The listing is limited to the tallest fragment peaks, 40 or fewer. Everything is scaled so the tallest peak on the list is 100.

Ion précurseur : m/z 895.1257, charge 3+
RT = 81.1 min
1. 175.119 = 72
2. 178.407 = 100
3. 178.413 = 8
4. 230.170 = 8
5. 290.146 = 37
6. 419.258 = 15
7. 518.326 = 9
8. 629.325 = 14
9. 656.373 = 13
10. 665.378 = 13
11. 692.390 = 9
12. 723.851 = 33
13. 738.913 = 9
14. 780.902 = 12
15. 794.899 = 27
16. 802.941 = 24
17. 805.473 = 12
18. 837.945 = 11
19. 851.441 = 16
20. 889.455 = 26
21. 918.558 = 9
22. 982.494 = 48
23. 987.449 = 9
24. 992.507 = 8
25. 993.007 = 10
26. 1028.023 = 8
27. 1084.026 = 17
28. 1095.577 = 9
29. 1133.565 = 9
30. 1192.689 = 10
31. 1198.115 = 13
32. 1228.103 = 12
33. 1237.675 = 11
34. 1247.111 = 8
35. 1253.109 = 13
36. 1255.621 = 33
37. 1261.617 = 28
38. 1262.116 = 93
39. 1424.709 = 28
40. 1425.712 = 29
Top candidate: [+304.2071]-NVSSILGFDSNQLPANAPIEDR and a sodium ion in place of a proton (+21.982 Da), position not fixed by the fragments
Conf.: very likely, 90%
Source protein: [Pyruvate dehydrogenase [acetyl-transferring]]-phosphatase 1, mitochondrial (PDP1, Q9P0J1); Taxon: Homo sapiens
Identified fragments: 175.119: y1; 290.146: y2; 419.258: b1; 518.326: b2; 629.325: y5; 692.390: b4; 805.473: b5; 889.455: prec-NH3 3+; 918.558: b6; 982.494: y9; 1095.577: y10; 1424.709: y13; 1425.712: y13 M+1

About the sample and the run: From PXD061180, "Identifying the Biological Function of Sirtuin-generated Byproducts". The sample comes from Homo sapiens. The enzyme used for digestion was trypsin. The mass spectrometer used was Orbitrap Fusion Lumos, with HCD as the fragmentation method.